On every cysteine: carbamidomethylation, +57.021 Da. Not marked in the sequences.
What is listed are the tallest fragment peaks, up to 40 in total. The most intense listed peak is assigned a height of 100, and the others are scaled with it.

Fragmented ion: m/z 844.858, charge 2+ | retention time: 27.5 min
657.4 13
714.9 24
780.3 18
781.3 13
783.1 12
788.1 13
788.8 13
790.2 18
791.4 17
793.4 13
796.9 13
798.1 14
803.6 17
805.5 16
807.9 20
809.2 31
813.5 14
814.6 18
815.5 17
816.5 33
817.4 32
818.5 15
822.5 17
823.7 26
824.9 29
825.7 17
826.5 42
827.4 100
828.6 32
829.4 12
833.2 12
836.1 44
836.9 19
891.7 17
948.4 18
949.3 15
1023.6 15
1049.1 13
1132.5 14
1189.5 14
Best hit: TYSMEEGTGDSENLR
Confidence: 0.60
Next best: none of these, probability 0.40
Fragment ions:
780.3 → b7-H2O
790.2 → y7
798.1 → b7
836.1 → precursor-H2O^2
948.4 → y9
1189.5 → y11-NH3

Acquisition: The sample originates from Mus musculus. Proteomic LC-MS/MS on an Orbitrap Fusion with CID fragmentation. Experimental condition: material: pulmonary artery smooth muscle cells; genotype: BMPR2 mutant, PERK conditional knockout; treatment: hypoxia. The proteins underwent trypsin digestion. The instrument was Orbitrap Fusion ETD. Fragment m/z values are accurate only to about 0.5.